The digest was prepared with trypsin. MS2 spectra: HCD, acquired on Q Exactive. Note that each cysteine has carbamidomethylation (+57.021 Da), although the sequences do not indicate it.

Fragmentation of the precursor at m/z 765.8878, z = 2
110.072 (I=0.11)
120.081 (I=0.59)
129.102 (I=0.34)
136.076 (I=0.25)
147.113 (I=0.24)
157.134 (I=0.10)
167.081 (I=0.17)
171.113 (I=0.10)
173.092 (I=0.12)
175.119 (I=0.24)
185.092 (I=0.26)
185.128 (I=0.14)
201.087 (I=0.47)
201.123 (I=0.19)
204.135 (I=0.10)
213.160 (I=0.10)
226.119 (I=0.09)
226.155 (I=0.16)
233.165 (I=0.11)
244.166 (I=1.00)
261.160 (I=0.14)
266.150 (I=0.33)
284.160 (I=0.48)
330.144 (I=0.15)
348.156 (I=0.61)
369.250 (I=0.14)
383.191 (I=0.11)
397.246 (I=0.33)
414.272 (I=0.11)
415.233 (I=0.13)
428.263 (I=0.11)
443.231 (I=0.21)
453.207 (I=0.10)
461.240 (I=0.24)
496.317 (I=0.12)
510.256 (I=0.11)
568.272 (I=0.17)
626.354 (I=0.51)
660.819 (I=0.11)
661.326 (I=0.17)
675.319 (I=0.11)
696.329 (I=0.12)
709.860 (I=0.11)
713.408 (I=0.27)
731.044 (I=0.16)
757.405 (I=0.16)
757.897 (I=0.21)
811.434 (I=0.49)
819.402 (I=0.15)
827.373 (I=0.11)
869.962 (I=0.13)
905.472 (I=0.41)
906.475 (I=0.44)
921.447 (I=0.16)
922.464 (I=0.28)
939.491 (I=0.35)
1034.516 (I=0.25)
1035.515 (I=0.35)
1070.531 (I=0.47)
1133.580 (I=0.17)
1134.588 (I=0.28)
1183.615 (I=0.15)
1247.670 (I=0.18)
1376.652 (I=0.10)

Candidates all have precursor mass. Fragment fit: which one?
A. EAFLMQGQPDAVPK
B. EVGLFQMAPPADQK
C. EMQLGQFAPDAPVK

The answer is EAFLMQGQPDAVPK, option A. Matching b and y ions: 11 for A, 3 for B and 3 for C.

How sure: 0.99
Annotation: 120.08: imm. F, 129.10: y1-H2O, 147.11: y1, 171.11: int AV, 173.09: a2, 201.09: b2, 226.12: int QP, 226.16: y2-H2O, 233.17: int FL-CO, 244.17: y2, 261.16: int FL, 330.14: b3-H2O, 348.16: b3, 383.19: int PDAV, 397.25: y4-NH3, 414.27: y4, 443.23: b4-H2O, 461.24: b4, 626.35: y6, 811.43: y8, 922.46: y9-NH3, 939.49: y9, 1070.53: y10, 1183.62: y11